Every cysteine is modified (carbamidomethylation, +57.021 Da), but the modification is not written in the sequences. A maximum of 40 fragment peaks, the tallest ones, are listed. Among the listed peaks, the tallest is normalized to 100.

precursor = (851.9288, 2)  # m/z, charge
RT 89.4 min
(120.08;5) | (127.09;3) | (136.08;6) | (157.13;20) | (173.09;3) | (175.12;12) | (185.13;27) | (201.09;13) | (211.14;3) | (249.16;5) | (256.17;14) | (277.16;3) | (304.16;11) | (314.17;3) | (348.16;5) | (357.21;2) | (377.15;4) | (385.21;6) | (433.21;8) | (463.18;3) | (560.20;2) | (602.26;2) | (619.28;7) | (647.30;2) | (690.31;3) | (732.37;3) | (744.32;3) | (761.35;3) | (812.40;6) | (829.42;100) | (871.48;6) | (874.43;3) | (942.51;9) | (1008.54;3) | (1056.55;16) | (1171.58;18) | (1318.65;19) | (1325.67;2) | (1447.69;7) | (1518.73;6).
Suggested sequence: ALAEFDNIPLWEER
Reliability: confident, 99%
Explained intensity: 91%
Bonds covered: 12 of 13
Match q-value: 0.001
Peptide ends: one end was not made by the enzyme
Interpreted peaks:
(120.08;5) Imm-F | (127.09;3) unknown | (136.08;6) unknown | (157.13;20) a2 | (173.09;3) internal-AE-CO | (175.12;12) y1 | (185.13;27) b2 | (201.09;13) internal-AE | (211.14;3) internal-IP | (249.16;5) unknown | (256.17;14) b3 | (277.16;3) unknown | (304.16;11) y2 | (314.17;3) internal-LAE | (348.16;5) internal-AEF | (357.21;2) a4 | (377.15;4) internal-FDN | (385.21;6) b4 | (433.21;8) y3 | (463.18;3) internal-AEFD | (560.20;2) unknown | (602.26;2) y4-NH3 | (619.28;7) y4 | (647.30;2) b6 | (690.31;3) unknown | (732.37;3) y5 | (744.32;3) b7-NH3 | (761.35;3) b7 | (812.40;6) y6-NH3 | (829.42;100) y6 | (871.48;6) unknown | (874.43;3) b8 | (942.51;9) y7 | (1008.54;3) unknown | (1056.55;16) y8 | (1171.58;18) y9 | (1318.65;19) y10 | (1325.67;2) unknown | (1447.69;7) y11 | (1518.73;6) y12.

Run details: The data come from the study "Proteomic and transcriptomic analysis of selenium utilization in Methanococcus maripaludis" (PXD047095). The material is from Methanococcus maripaludis. The study asks which genes and proteins of the methanogenic archaeon Methanococcus maripaludis respond to selenium supply. Five replicate cultures grown with selenite (culture 0) were serially passaged eight times in selenium-free medium (cultures 1 to 8), and the proteome and transcriptome of selenium-adequate and selenium-depleted cells were compared. Selenium sources and putative transporter mutants were further tested with a reporter strain. Sample details: strain: JJ (DSM 2067); genome: CP026606; material: cells; medium: McSe medium. Proteins were cut into peptides with trypsin. The peptide ions were fragmented by HCD; the mass spectrometer was Q Exactive.